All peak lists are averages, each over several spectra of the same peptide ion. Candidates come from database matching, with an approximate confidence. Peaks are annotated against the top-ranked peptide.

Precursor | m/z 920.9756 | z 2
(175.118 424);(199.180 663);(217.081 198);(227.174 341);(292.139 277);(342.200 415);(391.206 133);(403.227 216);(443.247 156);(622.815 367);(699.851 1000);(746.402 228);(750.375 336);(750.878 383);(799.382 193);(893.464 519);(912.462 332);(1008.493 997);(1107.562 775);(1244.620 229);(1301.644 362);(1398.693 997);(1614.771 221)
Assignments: y1 at 175.118 | y3 at 403.227 | y6 at 746.402 | y7 at 893.464 | y8 at 1008.493 | y9 at 1107.562 | y10 at 1244.620 | y10++ at 622.815 | y11 at 1301.644 | y12 at 1398.693 | y12++ at 699.851 | y13++ at 750.375 | y14 at 1614.771 | b2 at 227.174 | b3 at 342.200 | b4 at 443.247 | a2 at 199.180 | p-NH3++ at 912.462 | internal DT at 217.081 | internal PGH at 292.139 | internal PGHV at 391.206 | y13++ isotope at 750.878
Rank 1: IIDTPGHVDFTIEVER
Match confidence: 0.99
Elemental formula: C82H129N21O27

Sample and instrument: Source species: Escherichia coli. Peptide fragmentation: HCD.